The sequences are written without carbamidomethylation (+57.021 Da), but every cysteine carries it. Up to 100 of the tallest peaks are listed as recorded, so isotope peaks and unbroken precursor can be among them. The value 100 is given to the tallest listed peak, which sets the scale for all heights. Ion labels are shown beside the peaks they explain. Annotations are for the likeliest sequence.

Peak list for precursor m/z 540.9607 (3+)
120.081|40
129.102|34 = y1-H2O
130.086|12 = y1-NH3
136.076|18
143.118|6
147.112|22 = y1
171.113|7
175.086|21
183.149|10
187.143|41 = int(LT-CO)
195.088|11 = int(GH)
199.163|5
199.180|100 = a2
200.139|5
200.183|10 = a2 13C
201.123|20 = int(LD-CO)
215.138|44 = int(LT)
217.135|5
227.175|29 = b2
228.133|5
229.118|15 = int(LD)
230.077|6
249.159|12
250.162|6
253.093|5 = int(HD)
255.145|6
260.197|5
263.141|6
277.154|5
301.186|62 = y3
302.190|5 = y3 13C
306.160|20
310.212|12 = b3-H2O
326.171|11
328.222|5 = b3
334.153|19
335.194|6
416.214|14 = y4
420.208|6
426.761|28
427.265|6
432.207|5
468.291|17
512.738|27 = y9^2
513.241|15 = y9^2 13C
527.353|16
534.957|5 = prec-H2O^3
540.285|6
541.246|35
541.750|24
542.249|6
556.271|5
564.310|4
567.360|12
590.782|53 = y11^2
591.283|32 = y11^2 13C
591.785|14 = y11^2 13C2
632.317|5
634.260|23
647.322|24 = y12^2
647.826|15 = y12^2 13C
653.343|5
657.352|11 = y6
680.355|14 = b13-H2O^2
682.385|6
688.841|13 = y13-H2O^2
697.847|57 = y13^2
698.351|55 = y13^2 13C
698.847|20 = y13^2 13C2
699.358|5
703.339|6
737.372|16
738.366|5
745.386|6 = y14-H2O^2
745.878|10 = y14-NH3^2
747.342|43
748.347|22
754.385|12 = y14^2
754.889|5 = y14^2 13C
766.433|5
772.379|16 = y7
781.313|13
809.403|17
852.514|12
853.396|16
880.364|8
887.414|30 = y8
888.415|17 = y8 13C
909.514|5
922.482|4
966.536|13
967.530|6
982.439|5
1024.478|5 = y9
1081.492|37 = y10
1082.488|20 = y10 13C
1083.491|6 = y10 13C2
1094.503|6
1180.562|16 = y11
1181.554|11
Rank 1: LLTLVGHDDQLDGPK
Match probability: 90%
Calculated mass: 1619.8519 Da
Mass error: +5.2 ppm
Explained intensity: 60%
Precursor neutral mass: 1619.860 Da

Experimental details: The analysed material came from Homo sapiens. Recorded for this sample: strain: K562; treatment: none (nuclear proteome); extract: nuclear extract, FASP digest; method: label-free, SAX fractionation; fraction: SAX pH 6. MS/MS fragmentation: HCD.